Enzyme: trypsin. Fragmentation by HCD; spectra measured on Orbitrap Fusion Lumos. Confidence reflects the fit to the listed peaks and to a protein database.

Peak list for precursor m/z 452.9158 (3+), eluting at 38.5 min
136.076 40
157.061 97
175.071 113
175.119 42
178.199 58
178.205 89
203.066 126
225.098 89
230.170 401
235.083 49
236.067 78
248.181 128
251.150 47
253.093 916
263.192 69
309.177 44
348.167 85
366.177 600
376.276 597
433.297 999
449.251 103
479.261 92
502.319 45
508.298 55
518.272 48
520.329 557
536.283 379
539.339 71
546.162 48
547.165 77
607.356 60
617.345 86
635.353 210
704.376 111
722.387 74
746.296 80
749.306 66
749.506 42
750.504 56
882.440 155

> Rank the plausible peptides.
DHLLGVSDSGK(+229.16) (confidence 0.99)

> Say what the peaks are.
internal SD-CO 175.071 | internal SD 203.066 | a2 225.098 | whole tag 230.170 | b2-H2O 235.083 | internal HL 251.150 | b2 253.093 | b6-H2O++ 309.177 | b3-H2O 348.167 | b3 366.177 | y1 376.276 | y2 433.297 | b4 479.261 | y3-H2O 502.319 | b5-H2O 518.272 | y3 520.329 | b5 536.283 | a6 607.356 | b6-H2O 617.345 | b6 635.353 | b7-H2O 704.376 | b7 722.387